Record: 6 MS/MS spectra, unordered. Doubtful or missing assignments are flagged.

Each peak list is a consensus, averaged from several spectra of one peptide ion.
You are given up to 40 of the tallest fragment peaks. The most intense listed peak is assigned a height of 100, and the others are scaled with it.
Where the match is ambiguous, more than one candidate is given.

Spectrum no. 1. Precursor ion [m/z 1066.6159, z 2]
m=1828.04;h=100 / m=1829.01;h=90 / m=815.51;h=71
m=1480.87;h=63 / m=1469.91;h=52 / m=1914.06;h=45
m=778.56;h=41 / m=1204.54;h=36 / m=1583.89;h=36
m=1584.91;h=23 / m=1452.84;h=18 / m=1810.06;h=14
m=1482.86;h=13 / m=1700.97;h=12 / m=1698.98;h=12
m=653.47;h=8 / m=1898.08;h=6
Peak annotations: y4 (815.51); y11 (1583.89); b8 (1204.54); b10 (1480.87); a10 (1452.84); y11 iso1 (1584.91)
Plausible peptides:
1. [iTRAQ8plex]-LMDIIINSLYSNK[iTRAQ8plex] (90%)
Formula: C82[13C]14H162N22[15N]2O27S; Stretches of unproven order: L1-M2, D3-S8, S11-K13

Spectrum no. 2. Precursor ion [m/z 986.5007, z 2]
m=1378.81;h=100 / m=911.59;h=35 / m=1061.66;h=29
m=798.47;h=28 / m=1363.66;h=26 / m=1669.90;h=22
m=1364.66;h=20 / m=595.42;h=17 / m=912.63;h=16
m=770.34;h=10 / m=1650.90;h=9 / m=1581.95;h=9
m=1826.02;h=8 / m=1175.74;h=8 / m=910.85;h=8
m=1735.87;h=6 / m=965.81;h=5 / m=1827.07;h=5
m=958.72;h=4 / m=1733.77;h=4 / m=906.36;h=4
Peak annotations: y6 (1061.66); y9 (1378.81); b5 (798.47); b6 (911.59); b9 (1363.66); a5 (770.34); b6 iso1 (912.63); b9 iso1 (1364.66)
Plausible peptides:
1. [iTRAQ8plex]-SSDGFLYC[Carbamidomethyl]EGTK[iTRAQ8plex] (90%)
Formula: C72[13C]14H134N20[15N]2O28S; Stretches of unproven order: S1-D3, G4-F5, Y7-E9, G10-K12

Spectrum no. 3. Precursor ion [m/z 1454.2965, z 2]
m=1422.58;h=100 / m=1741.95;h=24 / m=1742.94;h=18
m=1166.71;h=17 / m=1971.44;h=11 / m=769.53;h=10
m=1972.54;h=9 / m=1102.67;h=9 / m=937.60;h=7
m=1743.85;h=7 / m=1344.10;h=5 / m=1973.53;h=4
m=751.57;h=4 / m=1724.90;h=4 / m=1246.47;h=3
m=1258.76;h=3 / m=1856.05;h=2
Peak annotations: y5 (937.60); y7 (1166.71); b4 (769.53); b13 (1741.95); b14 (1856.05); b4-H2O (751.57); b13-NH3 (1724.90); b13 iso1 (1742.94)
Plausible peptides:
1. [iTRAQ8plex]-IITHPNFNGNTLDNDIM[Oxidation]LIK[iTRAQ8plex] (60%)
2. something unlisted (40%)

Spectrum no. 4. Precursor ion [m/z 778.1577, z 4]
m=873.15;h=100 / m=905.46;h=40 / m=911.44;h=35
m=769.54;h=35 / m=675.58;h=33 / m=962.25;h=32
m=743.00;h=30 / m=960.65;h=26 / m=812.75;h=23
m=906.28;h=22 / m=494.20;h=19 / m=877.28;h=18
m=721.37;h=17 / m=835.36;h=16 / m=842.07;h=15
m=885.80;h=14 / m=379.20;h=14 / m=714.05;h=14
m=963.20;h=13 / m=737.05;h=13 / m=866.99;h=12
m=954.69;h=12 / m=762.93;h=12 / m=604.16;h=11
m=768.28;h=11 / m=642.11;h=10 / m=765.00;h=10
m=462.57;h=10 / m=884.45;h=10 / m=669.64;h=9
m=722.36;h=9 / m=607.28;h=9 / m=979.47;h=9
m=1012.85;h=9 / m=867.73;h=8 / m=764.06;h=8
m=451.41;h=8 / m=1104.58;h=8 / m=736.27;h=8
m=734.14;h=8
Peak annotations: y3 (379.20); y4 (494.20); y5 (607.28); y6 (721.37); y7 (884.45); b2 2+ (462.57); b7 2+ (762.93); b8 2+ (812.75); b9 2+ (877.28); b10 2+ (905.46); b11 2+ (962.25); b12 2+ (1012.85); b14-H2O 2+ (1104.58); y6 iso1 (722.36)
Plausible peptides:
1. [iTRAQ8plex]-WK[iTRAQ8plex]PEFDLVEGLTDSYNLDFGR (99%)
Formula: C129[13C]14H213N33[15N]2O42; Stretches of unproven order: W1-K2, P3-L7, D13-S14, F19-R21

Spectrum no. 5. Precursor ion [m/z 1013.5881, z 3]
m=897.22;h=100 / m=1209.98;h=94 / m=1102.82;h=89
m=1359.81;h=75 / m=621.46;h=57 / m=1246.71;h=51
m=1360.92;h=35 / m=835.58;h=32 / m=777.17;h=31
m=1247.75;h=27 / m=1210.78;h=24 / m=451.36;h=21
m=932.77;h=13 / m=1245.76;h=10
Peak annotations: y1 (451.36); y3 (621.46); y5 (835.58); y10 (1246.71); y11 (1359.81); b13 2+ (897.22); b20 2+ (1209.98); y21-H2O 2+ (1245.76); b18 2+ or y8 (1102.82); y10 iso1 (1247.75); y11 iso1 (1360.92)
Plausible peptides:
1. [iTRAQ8plex]-ILEWADIINAHVISGPGIVDGLK[iTRAQ8plex] (90%)
Formula: C126[13C]14H228N34[15N]2O38; Stretches of unproven order: I1-V12, S14-I18, V19-D20, G21-L22

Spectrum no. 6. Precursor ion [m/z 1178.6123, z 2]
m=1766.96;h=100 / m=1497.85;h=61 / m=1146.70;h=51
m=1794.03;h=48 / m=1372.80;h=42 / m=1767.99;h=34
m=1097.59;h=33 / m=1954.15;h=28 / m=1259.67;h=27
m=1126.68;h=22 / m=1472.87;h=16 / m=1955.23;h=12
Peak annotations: y11 (1259.67); y12 (1372.80); b7 (1097.59); y10-H2O (1126.68)
Plausible peptides:
1. [iTRAQ8plex]-VC[Carbamidomethyl]PSHVLDFHPGDAFVVR (60%)
2. something unlisted (40%)

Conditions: organism=Arabidopsis thaliana. Tandem mass spectra were obtained by CID. MS2 resolution: low (0.5 m/z tolerance).